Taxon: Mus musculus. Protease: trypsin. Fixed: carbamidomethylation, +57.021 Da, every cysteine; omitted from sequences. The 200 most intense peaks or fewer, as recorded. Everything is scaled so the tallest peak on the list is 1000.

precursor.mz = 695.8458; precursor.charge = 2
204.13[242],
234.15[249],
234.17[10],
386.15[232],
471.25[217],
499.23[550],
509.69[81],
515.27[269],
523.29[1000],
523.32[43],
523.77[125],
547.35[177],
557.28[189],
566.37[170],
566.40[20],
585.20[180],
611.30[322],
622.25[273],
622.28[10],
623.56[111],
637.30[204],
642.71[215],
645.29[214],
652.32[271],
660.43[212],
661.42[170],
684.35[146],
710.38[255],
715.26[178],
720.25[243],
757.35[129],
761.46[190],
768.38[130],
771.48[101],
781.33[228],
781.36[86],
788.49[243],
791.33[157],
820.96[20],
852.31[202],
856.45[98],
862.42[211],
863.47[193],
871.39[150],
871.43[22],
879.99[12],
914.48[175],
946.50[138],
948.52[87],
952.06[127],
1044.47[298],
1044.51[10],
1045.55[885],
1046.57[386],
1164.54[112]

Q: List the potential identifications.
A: ESEPCQLLLSSK
Estimated probability: 99%
Close rivals: nothing close

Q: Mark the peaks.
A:
ion	m/z
y_2 +SK	234.15
y_5 +LLS	547.35
y_6 +L	660.43
y_7 +Q	788.49
y_8 +C	948.52
y_9 +P	1045.55
y_9^2	523.29
b_5-H2O	585.20
int. PCQ	386.15
int. CQLL	515.27

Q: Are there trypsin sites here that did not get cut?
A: It has none.

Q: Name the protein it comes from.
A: Histone H1.9 (H1-9, Q9QYL0), residues 137 to 148; the same sequence is also encoded elsewhere (other genes: 1).